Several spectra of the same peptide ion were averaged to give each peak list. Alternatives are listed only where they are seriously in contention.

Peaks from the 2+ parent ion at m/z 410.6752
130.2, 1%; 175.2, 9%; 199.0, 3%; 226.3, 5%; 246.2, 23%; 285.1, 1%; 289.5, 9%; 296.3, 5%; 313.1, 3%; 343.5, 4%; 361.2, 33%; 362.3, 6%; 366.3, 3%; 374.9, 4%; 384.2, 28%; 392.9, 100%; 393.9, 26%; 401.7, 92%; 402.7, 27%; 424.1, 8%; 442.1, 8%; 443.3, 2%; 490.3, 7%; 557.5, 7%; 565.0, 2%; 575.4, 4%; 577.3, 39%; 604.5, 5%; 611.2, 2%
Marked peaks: 175.2 y1, 246.2 y2, 289.5 y5²⁺, 313.1 b3-H2O, 361.2 y3, 362.3 y3 M+1, 401.7 p-H2O²⁺, 442.1 b4-H2O, 490.3 y4, 577.3 y5
Match: ENSEDAR
Chance of being right: 99%
Modified residues: none; Formula: C30H49N11O16; Calculated mass: 819.3359 Da; Intensity explained: 49%; Backbone bonds with an ion: 5 of 6; Protein: Bifunctional protein PutA (putA, P09546); Position in protein: 988-994; Species: Escherichia coli; Stretches of unproven order: E1-N2

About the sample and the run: Taxonomy: Escherichia coli. Frag. method: CID. Expect fragment mass errors of up to 0.5 m/z.